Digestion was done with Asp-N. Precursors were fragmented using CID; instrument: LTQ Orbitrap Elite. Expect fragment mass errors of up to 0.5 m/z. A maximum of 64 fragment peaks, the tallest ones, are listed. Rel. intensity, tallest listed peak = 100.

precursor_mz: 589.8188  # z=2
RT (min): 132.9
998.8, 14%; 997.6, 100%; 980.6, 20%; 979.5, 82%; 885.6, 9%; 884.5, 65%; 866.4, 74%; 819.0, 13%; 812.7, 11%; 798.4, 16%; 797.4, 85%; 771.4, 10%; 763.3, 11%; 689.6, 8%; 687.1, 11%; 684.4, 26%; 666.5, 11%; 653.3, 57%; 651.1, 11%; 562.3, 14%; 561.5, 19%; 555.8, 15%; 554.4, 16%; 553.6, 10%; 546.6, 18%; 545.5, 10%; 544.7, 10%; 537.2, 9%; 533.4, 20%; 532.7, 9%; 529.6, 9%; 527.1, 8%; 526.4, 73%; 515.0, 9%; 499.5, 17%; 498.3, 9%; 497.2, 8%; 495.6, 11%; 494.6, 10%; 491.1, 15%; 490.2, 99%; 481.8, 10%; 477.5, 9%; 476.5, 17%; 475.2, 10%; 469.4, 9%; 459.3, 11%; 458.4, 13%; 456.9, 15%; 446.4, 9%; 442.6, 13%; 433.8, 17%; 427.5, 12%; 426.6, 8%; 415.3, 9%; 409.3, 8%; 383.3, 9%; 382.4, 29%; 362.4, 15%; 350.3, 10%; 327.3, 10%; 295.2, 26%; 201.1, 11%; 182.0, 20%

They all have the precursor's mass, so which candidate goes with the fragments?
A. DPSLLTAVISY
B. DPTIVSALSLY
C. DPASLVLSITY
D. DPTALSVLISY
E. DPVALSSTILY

It's B: DPTIVSALSLY.

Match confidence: 0.99
What each peak is:
mz,ion
182.0,y1
295.2,y2
653.3,y6
526.4,b5
684.4,b7
797.4,b8
884.5,b9
997.6,b10
409.3,b4-H2O
866.4,b9-H2O
979.5,b10-H2O
798.4,b8 isotope
885.6,b9 isotope
980.6,b10-H2O isotope